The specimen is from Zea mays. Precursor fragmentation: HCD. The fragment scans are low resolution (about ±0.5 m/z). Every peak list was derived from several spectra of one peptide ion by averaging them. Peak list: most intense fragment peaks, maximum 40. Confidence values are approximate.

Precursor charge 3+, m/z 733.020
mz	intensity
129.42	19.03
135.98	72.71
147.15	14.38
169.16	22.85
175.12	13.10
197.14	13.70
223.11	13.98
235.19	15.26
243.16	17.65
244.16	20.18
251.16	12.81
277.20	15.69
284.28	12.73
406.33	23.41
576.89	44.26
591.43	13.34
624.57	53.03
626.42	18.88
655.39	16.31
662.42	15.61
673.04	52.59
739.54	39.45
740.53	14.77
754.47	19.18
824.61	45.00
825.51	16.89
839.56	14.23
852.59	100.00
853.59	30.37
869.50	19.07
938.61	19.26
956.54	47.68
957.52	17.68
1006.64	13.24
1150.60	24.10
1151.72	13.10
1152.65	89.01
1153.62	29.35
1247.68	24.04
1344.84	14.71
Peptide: YSFELEYLPVSDVNGAEHK - probable
Modifications: none; Formula: C100H145N23O33; Theoretical neutral mass: 2196.0375 Da; Cleavages seen: 8 of 18
Labelled peaks:
- y11, 1152.65
- imm(Y), 135.98
- y12-H2O++, 624.57
- y9, 956.54
- y11++, 576.89
- y11 isotope, 1153.62
- y12-H2O, 1247.68
- y7, 754.47
- y8, 869.50
- y6, 655.39
- y1, 147.15
- a2, 223.11
- b2, 251.16
- y2, 284.28